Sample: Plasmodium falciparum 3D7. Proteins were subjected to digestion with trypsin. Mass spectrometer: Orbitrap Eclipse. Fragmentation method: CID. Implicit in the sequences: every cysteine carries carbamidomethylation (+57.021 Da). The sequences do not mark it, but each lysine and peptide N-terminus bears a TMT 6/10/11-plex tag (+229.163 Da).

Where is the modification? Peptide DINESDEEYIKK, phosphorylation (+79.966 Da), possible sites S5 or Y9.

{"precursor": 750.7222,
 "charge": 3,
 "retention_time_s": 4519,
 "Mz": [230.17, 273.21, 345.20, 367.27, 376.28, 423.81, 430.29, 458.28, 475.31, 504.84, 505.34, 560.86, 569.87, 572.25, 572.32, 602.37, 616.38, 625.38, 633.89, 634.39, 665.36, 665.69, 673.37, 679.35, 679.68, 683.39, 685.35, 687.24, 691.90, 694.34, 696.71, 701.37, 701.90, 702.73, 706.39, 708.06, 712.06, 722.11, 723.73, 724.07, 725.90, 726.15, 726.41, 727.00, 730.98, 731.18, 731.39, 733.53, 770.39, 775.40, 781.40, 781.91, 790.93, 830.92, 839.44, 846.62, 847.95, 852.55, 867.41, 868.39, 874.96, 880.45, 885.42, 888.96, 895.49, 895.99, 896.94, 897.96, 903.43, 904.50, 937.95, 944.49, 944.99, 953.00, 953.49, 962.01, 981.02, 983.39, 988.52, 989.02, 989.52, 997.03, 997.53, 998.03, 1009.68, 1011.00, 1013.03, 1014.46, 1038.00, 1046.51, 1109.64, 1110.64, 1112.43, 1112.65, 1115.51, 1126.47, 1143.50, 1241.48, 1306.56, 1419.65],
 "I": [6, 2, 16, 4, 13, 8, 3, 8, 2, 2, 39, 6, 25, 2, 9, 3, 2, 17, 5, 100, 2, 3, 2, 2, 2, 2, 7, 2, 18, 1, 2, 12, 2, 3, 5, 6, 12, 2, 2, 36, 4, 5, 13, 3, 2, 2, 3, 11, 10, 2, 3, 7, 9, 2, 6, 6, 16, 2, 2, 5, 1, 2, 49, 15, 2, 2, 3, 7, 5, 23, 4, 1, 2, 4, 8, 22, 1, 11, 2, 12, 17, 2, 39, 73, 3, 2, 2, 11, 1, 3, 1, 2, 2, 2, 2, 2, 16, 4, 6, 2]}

Take y4^2 at 505.34, y5^2 at 569.87 and y6^2 at 634.39: this evidence fits S5 and not Y9. Site assignment: S5 (DINES[Phospho]DEEYIKK).

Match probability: 0.99
Marked peaks:
intact tag	230.17
b1	345.20
y2^2	367.27
y1	376.28
y3^2	423.81
a2	430.29
b2	458.28
y4^2	505.34
y5-18^2	560.86
y5^2	569.87
b3	572.32
y6-18^2	625.38
y6^2	634.39
a4	673.37
y7-17^2	683.39
y7^2	691.90
b4	701.37
y8-98^2	726.41
y2	733.53
b5-98	770.39
y8^2	775.40
y9-98^2	790.93
y9-18^2	830.92
y3	846.62
y10-98^2	847.95
b6-98	885.42
b11-98^2	888.96
y10^2	896.94
y11-98^2	904.50
b11^2	937.95
b6	983.39
y4	1009.68
b7-98	1014.46
b7	1112.43
b8-98	1143.50
b8	1241.48
b9-98	1306.56
b10-98	1419.65